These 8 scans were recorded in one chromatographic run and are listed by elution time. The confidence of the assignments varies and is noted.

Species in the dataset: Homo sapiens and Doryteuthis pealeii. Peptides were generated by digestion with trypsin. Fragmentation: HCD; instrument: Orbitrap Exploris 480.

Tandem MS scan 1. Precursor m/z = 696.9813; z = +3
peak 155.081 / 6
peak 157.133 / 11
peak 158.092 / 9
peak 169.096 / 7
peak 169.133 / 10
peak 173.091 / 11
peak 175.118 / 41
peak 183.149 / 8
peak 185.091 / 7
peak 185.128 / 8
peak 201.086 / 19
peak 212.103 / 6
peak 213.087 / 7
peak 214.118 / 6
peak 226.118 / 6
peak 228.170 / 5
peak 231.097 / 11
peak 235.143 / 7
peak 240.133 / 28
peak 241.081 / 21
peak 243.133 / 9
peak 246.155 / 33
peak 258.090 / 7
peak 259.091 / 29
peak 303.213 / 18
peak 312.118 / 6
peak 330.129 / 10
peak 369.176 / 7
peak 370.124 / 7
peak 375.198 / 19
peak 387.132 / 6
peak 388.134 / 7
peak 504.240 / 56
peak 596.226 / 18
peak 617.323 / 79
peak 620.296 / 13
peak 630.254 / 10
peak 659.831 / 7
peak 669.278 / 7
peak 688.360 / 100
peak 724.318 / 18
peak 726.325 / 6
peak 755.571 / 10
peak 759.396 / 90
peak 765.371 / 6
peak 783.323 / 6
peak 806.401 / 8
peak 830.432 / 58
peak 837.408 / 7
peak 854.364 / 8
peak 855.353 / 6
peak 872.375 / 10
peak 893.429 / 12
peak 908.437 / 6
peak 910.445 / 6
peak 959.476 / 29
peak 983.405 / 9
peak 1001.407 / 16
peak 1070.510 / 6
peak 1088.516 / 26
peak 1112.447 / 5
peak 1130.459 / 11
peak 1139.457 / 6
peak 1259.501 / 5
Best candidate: EKEGNENAEEEAAAIEEAR
Chance of being right: 99%
Also possible: none close
Chemical formula: C83H133N25O38 | Bond coverage: 11 of 18
Explained peaks:
mz,ion
157.133,int. AI-CO
158.092,y1-NH3
173.091,int. AE-CO
175.118,y1
185.091,b3-H2O++
185.128,int. AI
201.086,int. AE
214.118,int. AAA
231.097,int. EE-CO
240.133,b2-H2O
241.081,int. EE-H2O
243.133,int. IE
246.155,y2
259.091,int. EE
312.118,int. AEE-H2O
330.129,int. AEE
369.176,b3-H2O
370.124,int. EEE-H2O
375.198,y3
388.134,int. EEE
504.240,y4
617.323,y5
630.254,b11++
669.278,b6-H2O
688.360,y6
759.396,y7
783.323,b7-H2O
830.432,y8
854.364,b8-H2O
855.353,b8-NH3
872.375,b8
959.476,y9
983.405,b9-H2O
1001.407,b9
1070.510,y10-H2O
1088.516,y10
1112.447,b10-H2O
1130.459,b10
1259.501,b11

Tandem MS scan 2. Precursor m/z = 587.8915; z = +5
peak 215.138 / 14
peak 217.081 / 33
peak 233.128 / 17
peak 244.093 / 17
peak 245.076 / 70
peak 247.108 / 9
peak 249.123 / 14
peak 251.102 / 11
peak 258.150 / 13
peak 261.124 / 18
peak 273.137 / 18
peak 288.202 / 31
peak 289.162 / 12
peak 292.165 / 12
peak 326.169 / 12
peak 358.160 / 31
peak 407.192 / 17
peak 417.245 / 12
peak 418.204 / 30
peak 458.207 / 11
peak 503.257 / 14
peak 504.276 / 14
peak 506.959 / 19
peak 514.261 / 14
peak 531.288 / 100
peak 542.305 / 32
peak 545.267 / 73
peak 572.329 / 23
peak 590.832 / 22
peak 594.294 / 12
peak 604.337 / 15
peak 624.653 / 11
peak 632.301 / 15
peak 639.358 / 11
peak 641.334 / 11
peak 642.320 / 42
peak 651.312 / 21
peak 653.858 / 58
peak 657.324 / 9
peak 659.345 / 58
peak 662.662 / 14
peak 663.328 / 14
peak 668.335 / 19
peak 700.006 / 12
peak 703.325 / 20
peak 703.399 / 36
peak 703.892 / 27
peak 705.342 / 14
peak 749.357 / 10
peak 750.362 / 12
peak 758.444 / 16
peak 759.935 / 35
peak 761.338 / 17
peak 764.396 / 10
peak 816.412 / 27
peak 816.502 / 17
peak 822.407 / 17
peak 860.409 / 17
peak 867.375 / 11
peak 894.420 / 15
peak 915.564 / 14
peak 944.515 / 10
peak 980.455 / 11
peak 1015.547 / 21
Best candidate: none found

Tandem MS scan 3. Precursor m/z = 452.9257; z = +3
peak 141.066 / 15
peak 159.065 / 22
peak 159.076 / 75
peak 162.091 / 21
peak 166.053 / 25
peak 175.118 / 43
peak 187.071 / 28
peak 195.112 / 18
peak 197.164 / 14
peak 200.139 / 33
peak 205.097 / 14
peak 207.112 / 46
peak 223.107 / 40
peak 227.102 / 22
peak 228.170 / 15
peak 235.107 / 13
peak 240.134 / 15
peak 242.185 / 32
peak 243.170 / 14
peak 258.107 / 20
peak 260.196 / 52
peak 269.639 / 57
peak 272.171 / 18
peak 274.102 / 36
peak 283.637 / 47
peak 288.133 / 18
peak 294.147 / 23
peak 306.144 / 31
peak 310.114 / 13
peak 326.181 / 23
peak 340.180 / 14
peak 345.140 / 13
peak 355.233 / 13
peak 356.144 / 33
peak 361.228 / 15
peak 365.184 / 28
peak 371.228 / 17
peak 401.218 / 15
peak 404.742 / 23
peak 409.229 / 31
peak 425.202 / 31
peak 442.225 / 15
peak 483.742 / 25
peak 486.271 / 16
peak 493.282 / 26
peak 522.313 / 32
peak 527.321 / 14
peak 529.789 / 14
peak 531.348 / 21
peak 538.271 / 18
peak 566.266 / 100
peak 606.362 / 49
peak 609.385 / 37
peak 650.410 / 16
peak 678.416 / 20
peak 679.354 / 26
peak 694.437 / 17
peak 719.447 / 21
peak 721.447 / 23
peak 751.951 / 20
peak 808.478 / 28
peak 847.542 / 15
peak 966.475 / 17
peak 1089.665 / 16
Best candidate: GAKGN(deam)HLFGTLKL
Chance of being right: 70%
Also possible: another sequence or form, 30%
Explained peaks:
mz,ion
240.134,b3-NH3
242.185,y2-H2O
243.170,y2-NH3
260.196,y2
283.637,b6++
288.133,int. FGT-H2O
306.144,int. FGT
310.114,int. GN(deam)H
340.180,b7++
442.225,b9++
483.742,b10-H2O++
531.348,y5
538.271,a6
566.266,b6
678.416,y6
679.354,b7
966.475,b10-H2O

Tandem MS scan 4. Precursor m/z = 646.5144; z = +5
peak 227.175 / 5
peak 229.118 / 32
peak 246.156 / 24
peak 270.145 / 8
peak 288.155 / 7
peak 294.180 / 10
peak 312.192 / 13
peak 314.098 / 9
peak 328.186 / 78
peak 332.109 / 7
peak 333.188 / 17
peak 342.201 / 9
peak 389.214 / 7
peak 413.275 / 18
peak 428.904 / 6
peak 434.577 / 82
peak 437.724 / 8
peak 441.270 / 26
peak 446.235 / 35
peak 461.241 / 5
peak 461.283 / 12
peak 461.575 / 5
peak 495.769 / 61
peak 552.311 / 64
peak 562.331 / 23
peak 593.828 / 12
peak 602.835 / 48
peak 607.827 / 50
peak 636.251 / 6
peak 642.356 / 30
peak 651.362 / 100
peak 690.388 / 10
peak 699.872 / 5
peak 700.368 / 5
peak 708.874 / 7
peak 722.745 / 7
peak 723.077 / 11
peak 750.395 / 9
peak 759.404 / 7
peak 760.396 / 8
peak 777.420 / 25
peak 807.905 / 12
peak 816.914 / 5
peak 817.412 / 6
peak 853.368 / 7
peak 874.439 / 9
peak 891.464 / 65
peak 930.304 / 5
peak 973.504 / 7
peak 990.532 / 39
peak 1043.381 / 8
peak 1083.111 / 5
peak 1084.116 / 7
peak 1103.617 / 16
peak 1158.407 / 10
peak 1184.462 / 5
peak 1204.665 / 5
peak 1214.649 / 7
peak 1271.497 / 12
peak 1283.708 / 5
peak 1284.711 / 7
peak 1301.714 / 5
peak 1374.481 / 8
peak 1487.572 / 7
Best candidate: LVDIIC(cys)EKM(ox)SESLDTDPTLVNSQTKGTR
Chance of being right: 75%
Also possible: another sequence or form, 25%
Explained peaks:
mz,ion
227.175,int. II
229.118,int. DI
294.180,int. PTL-H2O
312.192,int. PTL
314.098,int. DTD-H2O
328.186,b3
332.109,int. DTD
333.188,y3
342.201,int. DII
389.214,y7++
413.275,a4
434.577,y12+++
437.724,y8-NH3++
441.270,b4
446.235,y8++
461.283,y4
495.769,y9++
552.311,y10++
562.331,y5
593.828,y11-H2O++
602.835,y11++
642.356,y12-H2O++
651.362,y12++
690.388,y6
699.872,y13-H2O++
700.368,y13-NH3++
708.874,y13++
750.395,y14-H2O++
759.404,y14++
760.396,y7-NH3
777.420,y7
807.905,y15-H2O++
816.914,y15++
817.412,y15++ iso1
874.439,y8-NH3
891.464,y8
973.504,y9-NH3
990.532,y9
1103.617,y10
1204.665,y11
1283.708,y12-H2O
1284.711,y12-H2O iso1
1301.714,y12

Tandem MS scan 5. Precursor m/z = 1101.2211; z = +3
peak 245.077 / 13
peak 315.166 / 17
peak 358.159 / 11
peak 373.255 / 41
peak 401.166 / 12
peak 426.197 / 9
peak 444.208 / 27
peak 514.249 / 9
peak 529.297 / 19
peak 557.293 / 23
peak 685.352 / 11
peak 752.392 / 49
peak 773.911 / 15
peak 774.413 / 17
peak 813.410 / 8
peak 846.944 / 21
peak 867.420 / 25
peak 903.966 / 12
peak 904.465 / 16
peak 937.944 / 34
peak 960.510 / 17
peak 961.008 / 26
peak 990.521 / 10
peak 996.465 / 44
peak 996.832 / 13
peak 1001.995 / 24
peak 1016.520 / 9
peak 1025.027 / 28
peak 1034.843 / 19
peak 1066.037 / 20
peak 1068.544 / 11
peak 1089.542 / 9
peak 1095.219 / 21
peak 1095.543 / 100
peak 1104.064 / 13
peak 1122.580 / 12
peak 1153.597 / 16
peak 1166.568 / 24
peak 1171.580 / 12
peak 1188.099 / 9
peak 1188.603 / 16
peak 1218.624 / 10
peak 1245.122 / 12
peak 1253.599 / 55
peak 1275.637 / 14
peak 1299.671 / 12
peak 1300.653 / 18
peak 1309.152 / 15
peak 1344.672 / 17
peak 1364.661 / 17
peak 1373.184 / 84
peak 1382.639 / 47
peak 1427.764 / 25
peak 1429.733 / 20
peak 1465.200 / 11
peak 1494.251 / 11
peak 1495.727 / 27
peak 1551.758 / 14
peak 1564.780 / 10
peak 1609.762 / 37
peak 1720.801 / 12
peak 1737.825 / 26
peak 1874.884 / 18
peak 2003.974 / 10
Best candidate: no reliable match

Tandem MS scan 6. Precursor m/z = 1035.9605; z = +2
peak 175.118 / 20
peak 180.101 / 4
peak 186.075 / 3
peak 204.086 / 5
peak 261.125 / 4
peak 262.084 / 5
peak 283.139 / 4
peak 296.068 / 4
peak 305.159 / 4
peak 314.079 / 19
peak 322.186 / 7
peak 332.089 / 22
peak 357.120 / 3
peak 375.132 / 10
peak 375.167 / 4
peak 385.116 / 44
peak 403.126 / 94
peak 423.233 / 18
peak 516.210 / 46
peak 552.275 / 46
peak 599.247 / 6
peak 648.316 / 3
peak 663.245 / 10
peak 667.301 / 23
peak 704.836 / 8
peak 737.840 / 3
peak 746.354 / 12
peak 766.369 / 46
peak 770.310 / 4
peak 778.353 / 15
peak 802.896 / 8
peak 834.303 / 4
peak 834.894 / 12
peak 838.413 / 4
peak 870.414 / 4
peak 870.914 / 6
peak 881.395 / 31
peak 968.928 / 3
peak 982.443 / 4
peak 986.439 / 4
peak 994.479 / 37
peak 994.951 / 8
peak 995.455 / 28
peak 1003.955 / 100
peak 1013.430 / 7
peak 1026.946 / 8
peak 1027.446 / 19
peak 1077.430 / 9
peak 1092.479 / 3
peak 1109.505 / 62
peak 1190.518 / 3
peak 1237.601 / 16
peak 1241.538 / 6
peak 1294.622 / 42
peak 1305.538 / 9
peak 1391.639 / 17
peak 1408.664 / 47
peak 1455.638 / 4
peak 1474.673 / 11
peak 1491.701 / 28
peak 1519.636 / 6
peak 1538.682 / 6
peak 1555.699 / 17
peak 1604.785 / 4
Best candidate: C(pyrocam)STALM(ox)NGKDLDVDETFR
Chance of being right: 70%
Also possible: another sequence or form, 30%
Explained peaks:
mz,ion
175.118,y1
261.125,int. LM(ox)
262.084,int. M(ox)N
305.159,y2-NH3
314.079,b3-H2O
322.186,y2
332.089,b3
375.132,a4
375.167,int. LM(ox)N
385.116,b4-H2O
403.126,b4
423.233,y3
516.210,b5
552.275,y4
599.247,b6-CH4SO
663.245,b6
667.301,y5
704.836,y12++
746.354,y13-CH4SO++
766.369,y6
770.310,b8-CH4SO
778.353,y13++
802.896,y14-CH4SO++
834.303,b8
834.894,y14++
838.413,y15-CH4SO++
870.414,y15++
870.914,y15++ iso1
881.395,y7
994.479,y8
1003.955,parent-CH4SO++
1013.430,b10-CH4SO
1026.946,parent-H2O++
1027.446,parent-NH3++
1077.430,b10
1092.479,y9-NH3
1109.505,y9
1190.518,b11
1237.601,y10
1241.538,b12-CH4SO
1294.622,y11
1305.538,b12
1391.639,y12-NH3
1408.664,y12
1455.638,b14-CH4SO
1491.701,y13-CH4SO
1519.636,b14
1538.682,y13-NH3
1555.699,y13
1604.785,y14-CH4SO

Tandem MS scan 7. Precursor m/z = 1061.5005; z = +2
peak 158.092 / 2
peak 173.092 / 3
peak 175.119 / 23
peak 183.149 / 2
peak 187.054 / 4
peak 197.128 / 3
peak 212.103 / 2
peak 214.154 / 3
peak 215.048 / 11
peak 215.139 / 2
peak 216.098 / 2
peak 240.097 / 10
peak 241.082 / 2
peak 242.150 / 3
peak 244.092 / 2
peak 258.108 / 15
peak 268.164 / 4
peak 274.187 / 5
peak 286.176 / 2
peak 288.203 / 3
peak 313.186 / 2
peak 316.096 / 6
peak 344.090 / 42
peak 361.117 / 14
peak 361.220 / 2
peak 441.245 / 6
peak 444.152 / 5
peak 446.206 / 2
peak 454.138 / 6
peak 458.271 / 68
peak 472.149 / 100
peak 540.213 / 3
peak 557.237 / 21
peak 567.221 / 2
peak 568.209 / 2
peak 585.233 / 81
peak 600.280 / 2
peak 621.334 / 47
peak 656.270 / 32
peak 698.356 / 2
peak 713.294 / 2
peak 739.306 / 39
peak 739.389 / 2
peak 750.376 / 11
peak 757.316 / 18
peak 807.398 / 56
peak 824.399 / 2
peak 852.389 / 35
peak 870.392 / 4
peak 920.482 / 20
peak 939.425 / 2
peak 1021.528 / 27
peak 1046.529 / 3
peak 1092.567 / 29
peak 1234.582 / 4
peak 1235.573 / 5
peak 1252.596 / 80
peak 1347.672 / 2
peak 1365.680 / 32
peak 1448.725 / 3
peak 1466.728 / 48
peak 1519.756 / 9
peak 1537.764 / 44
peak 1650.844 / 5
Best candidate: C(pyrocam)AEQIATLC(cam)ATLGEYPSVR
Chance of being right: 75%
Also possible: another sequence or form, 25%
Explained peaks:
mz,ion
158.092,y1-NH3
173.092,int. AT
175.119,y1
187.054,a2
197.128,int. TL-H2O
214.154,int. QI-CO
215.048,b2
215.139,int. TL
240.097,int. EQ-H2O
242.150,int. QI
258.108,int. EQ
268.164,int. IAT-H2O
274.187,y2
286.176,int. IAT
313.186,int. QIA
316.096,a3
344.090,b3
361.220,y3
441.245,y4-NH3
444.152,a4
446.206,int. ATLC(cam)
454.138,b4-H2O
458.271,y4
472.149,b4
557.237,a5
567.221,b5-H2O
568.209,b5-NH3
585.233,b5
621.334,y5
656.270,b6
739.306,b7-H2O
750.376,y6
757.316,b7
807.398,y7
852.389,b8-H2O
870.392,b8
920.482,y8
1021.528,y9
1092.567,y10
1234.582,y11-H2O
1235.573,y11-NH3
1252.596,y11
1347.672,y12-H2O
1365.680,y12
1448.725,y13-H2O
1466.728,y13
1519.756,y14-H2O
1537.764,y14
1650.844,y15

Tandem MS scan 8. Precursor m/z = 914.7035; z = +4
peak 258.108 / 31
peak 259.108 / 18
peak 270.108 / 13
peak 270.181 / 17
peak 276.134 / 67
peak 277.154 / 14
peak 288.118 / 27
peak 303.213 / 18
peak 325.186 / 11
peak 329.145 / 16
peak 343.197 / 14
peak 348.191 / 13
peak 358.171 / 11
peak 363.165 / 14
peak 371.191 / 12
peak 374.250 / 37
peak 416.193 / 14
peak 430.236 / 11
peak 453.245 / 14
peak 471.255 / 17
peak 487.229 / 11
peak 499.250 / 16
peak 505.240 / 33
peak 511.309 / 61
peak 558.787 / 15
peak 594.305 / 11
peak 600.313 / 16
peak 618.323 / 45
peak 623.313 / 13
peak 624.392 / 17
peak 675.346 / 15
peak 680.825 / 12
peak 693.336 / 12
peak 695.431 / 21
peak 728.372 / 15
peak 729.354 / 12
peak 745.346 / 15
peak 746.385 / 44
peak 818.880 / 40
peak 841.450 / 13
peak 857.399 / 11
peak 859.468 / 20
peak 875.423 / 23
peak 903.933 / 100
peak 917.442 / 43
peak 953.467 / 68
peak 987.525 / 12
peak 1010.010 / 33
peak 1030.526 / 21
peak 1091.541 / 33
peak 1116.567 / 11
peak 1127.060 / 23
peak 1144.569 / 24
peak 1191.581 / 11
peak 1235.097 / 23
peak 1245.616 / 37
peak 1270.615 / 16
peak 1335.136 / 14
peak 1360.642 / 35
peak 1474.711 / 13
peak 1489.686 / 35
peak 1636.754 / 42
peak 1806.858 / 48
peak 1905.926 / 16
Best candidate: FQSAAIGALQEASEAYLVGLFEDTNLC(cys)AIHAKR
Chance of being right: 90%
Also possible: none close
Chemical formula: C160H251N43O51S2 | Bond coverage: 29 of 32
Explained peaks:
mz,ion
258.108,int. QE
259.108,b2-NH3
270.108,int. EAS-H2O
270.181,int. LVG
276.134,b2
277.154,int. YL
288.118,int. EAS
303.213,y2
329.145,int. QEA
343.197,int. SAAI
348.191,int. AYL
358.171,int. QSAA
363.165,b3
371.191,int. LQE
374.250,y3
416.193,b4-H2O
487.229,b5-H2O
505.240,b5
511.309,y4
600.313,b6-H2O
618.323,b6
623.313,y10++
624.392,y5
675.346,b7
680.825,y11++
695.431,y6
728.372,b8-H2O
729.354,b8-NH3
745.346,y12++
746.385,b8
818.880,y13++
841.450,b9-H2O
859.468,b9
875.423,y14++
903.933,y15++
917.442,y7
953.467,y16++
987.525,b10
1010.010,y17++
1030.526,y8
1091.541,y18++
1116.567,b11
1127.060,y19++
1144.569,y9
1191.581,y20++
1235.097,y21++
1245.616,y10
1270.615,y22++
1335.136,y23++
1360.642,y11
1474.711,b15
1489.686,y12
1636.754,y13
1806.858,y15
1905.926,y16